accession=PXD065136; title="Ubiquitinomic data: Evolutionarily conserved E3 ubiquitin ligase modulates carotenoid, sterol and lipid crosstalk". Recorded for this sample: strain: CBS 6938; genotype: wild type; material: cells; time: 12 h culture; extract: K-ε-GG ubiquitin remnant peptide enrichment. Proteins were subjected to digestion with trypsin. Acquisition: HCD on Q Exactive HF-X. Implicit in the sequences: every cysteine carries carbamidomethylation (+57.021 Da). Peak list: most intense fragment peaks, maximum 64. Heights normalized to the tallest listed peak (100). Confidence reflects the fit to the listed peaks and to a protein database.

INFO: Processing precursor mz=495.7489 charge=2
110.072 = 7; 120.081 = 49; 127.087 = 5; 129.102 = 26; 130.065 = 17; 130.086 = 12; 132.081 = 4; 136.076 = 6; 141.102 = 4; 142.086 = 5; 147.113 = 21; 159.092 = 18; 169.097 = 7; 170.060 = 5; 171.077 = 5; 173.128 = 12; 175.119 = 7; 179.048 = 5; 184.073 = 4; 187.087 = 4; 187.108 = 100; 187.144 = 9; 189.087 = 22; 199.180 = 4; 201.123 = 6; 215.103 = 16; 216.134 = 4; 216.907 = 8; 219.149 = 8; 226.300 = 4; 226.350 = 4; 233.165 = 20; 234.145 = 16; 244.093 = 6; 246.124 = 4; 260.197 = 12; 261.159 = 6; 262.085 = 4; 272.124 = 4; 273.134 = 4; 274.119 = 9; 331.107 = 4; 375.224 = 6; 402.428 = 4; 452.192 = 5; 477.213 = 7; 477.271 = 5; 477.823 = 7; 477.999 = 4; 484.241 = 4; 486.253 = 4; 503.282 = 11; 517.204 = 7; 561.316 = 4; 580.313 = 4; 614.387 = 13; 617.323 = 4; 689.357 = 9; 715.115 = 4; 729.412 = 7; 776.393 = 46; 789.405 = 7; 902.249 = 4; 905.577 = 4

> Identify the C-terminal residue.
That is lysine (K).

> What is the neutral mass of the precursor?
Subtract 1.00728 from the m/z and multiply the result by 2: 989.483 Da.

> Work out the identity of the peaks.
y1	147.113
y2	260.197
y3	375.224
y4	503.282
y5	689.357
y6	776.393
b2	215.103
y1-H2O	129.102
y1-NH3	130.086
y4-NH3	486.253
a2	187.108
int(SWQD)	517.204
immonium W	159.092

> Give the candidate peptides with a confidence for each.
DVSWQDLK
Confidence in the match: confident, 99%

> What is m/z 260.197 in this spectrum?
The annotation at m/z 260.197 is y2, which stands for the last 2 residues (LK), charge 1+.

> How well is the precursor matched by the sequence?
m/z calculated: 495.7482. Resulting error: +1.4 ppm.